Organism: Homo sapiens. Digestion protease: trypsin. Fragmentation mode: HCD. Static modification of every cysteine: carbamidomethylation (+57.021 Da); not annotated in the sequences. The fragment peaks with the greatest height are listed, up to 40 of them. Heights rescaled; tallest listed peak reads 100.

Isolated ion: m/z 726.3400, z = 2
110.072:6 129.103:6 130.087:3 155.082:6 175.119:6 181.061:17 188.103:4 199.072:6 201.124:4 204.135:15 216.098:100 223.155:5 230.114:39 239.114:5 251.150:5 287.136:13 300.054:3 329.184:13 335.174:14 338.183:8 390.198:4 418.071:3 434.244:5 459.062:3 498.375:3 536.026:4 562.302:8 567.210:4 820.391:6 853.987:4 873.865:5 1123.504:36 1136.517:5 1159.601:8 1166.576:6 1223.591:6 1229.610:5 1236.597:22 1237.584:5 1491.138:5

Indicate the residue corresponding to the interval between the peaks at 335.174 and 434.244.
gap=99.070; residue=valine (V); residue mass=99.068

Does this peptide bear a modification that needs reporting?
None.

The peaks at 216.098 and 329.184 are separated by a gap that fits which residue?
A difference of 113.086 is observed; it matches leucine or isoleucine (L/I), residue mass 113.084.

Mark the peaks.
y2 +GK (204.135) | y3 +M (335.174) | y4 +V (434.244) | y6 +GA (562.302) | y8 +EE (820.391) | y11 +SSE (1123.504) | y12 +L (1236.597) | b2 +SQ (216.098) | b3 +L (329.184) | y1-H2O (129.103) | y1-NH3 (130.087) | b2-NH3 (199.072) | a2 (188.103) | int(LS) (201.124)

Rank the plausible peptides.
SQLSSEEEGAVMGK (very strong)

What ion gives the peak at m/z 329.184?
That's b3 at m/z 329.184, in other words the first 3 residues (SQL), charge 1+.

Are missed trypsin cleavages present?
Zero missed sites.

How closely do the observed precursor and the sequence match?
A theoretical m/z of 726.3378 puts the error at +3.1 ppm.

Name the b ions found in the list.
b2 and b3.